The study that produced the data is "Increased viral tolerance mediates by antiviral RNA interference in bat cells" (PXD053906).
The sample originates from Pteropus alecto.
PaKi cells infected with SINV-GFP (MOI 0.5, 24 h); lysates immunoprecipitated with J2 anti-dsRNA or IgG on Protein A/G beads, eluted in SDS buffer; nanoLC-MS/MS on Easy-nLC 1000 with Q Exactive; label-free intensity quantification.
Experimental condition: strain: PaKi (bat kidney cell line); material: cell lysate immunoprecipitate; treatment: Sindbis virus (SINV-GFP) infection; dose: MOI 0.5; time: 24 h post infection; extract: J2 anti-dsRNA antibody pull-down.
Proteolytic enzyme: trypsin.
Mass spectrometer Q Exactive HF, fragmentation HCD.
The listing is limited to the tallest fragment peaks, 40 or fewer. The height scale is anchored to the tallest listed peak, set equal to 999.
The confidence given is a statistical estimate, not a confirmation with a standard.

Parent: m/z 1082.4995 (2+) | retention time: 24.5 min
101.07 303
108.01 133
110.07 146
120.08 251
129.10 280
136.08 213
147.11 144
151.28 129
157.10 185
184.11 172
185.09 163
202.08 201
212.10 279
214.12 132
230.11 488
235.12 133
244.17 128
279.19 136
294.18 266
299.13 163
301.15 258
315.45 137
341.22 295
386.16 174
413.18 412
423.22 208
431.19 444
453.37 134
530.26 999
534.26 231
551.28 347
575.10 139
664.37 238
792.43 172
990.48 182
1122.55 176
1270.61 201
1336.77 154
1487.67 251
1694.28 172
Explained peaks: {"147.11": "y1", "294.18": "y2", "423.22": "y3", "551.28": "y4", "664.37": "y5", "792.43": "y6", "1122.55": "y9", "1487.67": "y12", "230.11": "b2", "431.19": "b4", "530.26": "b5", "129.10": "y1-H2O", "534.26": "y4-NH3", "990.48": "y8-NH3", "212.10": "b2-H2O", "299.13": "b3-H2O", "413.18": "b4-H2O", "101.07": "a1", "202.08": "int(SN)", "214.12": "int(NV)", "301.15": "int(SNV)", "120.08": "Imm-F"}
Call: (cam)-ATSNVFAM(ox)FDQSQIQEFK
Probability correct: 75%
Other candidates: something else (confidence 25%)